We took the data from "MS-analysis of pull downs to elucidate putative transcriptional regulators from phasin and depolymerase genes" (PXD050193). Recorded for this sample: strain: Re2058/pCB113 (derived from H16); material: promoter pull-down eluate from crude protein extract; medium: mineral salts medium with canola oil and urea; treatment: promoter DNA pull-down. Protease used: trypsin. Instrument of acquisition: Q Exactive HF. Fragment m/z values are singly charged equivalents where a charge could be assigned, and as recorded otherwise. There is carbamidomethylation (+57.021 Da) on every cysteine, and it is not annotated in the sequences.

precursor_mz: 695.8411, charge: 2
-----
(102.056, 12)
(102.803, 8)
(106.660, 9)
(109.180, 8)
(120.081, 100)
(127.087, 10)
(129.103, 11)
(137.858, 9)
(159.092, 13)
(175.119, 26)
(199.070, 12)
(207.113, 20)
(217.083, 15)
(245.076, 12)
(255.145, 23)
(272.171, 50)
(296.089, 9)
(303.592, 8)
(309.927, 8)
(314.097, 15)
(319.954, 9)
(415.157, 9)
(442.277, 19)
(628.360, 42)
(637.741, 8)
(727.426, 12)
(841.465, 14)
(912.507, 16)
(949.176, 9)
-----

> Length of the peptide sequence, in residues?
Number of residues: 12.

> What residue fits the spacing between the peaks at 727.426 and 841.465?
Here the gap is 114.039, a match for asparagine (N) with its residue mass of 114.043.

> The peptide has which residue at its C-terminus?
Arginine, i.e. R.

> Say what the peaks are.
175.119  y1+ +R
272.171  y2+ +P
442.277  y4+ +GI
628.360  y5+ +W
727.426  y6+ +V
841.465  y7+ +N
912.507  y8+ +A
245.076  b2+ +ED
255.145  y2-NH3+
314.097  b3-H2O+
102.056  a1+
217.083  a2+
120.081  immonium F
159.092  immonium W

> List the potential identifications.
EDSFANVWGIPR
Match confidence: confident
Runners-up: n/a